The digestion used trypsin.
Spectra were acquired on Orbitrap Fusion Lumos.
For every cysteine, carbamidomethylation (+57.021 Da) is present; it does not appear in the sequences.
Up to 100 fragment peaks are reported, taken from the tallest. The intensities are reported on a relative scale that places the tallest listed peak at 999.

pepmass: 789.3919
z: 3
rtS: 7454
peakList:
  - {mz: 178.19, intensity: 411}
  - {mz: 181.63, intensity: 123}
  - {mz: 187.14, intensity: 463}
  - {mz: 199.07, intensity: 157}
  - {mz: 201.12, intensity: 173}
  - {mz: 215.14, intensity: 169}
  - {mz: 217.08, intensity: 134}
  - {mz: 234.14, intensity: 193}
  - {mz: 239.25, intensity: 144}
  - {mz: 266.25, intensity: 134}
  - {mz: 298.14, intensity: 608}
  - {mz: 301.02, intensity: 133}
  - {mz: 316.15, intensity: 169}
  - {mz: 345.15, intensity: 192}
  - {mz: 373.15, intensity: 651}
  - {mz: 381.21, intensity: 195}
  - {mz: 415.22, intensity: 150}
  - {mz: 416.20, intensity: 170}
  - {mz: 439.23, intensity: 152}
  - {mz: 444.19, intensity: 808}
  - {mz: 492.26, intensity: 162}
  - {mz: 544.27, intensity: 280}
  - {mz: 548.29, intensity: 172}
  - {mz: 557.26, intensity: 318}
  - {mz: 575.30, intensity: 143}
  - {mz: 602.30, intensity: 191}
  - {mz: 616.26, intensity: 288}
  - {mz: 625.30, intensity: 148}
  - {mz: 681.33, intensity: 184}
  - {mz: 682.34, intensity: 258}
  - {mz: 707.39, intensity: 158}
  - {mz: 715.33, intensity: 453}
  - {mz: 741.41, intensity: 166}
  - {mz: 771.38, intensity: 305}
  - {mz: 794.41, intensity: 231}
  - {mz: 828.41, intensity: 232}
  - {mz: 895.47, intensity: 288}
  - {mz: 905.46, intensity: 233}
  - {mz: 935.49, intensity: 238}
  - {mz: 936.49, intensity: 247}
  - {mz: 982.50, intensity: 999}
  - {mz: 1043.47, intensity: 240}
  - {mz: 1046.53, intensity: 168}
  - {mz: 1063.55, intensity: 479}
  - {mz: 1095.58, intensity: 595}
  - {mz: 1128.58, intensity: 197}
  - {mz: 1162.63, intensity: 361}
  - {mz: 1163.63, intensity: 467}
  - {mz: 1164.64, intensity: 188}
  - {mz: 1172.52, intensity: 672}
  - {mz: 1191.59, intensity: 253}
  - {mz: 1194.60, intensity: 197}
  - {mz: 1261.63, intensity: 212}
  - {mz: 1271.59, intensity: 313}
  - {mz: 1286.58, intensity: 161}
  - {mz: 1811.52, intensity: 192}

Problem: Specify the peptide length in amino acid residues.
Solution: 21 residues.

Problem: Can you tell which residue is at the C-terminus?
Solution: Lysine, i.e. K.

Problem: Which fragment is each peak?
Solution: 187.14 -> int TL-CO; 201.12 -> int IS; 215.14 -> int TL; 234.14 -> y2; 345.15 -> a3; 373.15 -> b3; 381.21 -> y3; 439.23 -> y7-H2O²⁺; 444.19 -> b4; 544.27 -> y4; 548.29 -> y9²⁺; 557.26 -> b5; 681.33 -> y5; 794.41 -> y6; 895.47 -> y7; 905.46 -> y16²⁺; 982.50 -> y8; 1043.47 -> b10; 1095.58 -> y9; 1172.52 -> b11; 1271.59 -> b12

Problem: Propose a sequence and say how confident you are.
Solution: [Gln->pyro-Glu]-QNFALGKGDEEVISTLHYFSK (confidence 99%)

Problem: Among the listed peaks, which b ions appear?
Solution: b3, b4, b5, b10, b11 and b12.

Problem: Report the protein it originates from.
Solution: DCC-interacting protein 13-beta (APPL2, Q8NEU8), residues 71 to 91.

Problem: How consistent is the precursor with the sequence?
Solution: The calculated m/z comes out at 789.3936, for an error of -2.2 ppm.

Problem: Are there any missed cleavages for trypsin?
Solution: 1: after K7.